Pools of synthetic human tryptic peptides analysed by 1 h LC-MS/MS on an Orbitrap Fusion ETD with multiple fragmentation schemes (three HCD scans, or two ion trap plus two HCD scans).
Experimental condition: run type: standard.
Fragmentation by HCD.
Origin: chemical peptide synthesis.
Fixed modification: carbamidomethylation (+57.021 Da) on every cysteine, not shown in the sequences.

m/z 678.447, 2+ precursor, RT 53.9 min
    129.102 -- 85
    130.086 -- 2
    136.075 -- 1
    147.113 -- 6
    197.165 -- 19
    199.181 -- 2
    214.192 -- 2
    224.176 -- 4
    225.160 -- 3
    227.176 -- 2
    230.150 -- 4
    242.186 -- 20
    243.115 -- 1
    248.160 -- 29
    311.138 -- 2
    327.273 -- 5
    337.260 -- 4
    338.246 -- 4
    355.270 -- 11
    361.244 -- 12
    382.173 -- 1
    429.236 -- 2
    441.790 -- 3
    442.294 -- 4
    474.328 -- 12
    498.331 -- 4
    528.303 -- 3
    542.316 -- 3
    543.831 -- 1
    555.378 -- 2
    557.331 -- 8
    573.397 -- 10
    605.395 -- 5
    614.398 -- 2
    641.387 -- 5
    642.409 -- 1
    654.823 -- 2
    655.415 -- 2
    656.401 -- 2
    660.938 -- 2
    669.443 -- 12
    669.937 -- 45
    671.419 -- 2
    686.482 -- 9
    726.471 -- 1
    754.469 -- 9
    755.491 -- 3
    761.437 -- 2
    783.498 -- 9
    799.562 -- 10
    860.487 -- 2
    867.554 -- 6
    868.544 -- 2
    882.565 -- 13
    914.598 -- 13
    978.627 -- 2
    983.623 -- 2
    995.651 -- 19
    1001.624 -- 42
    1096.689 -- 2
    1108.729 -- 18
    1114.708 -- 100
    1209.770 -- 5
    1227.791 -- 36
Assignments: 147.113 [y1], 248.160 [y2], 361.244 [y3], 474.328 [y4], 573.397 [y5], 686.482 [y6], 799.562 [y7], 914.598 [y8], 1001.624 [y9], 1114.708 [y10], 1227.791 [y11], 614.398 [y11++], 242.186 [b2], 355.270 [b3], 557.331 [b5], 783.498 [b7], 882.565 [b8], 441.790 [b8++], 995.651 [b9], 498.331 [b9++], 1108.729 [b10], 1209.770 [b11], 605.395 [b11++], 129.102 [y1-H2O], 130.086 [y1-NH3], 230.150 [y2-H2O], 1096.689 [y10-H2O], 224.176 [b2-H2O], 225.160 [b2-NH3], 337.260 [b3-H2O], 338.246 [b3-NH3], 978.627 [b9-NH3], 214.192 [a2], 327.273 [a3], 669.443 [parent-H2O++], 669.937 [parent-NH3++], 199.181 [int(IL-CO)], 227.176 [int(IL)], 429.236 [int(ILSD)]
Best candidate: KILSDLIVLITK
Probability: 99%
Other contenders: none
Chemical formula: C64H118N14O17; Explained intensity: 88%; Measured neutral mass: 1354.879 Da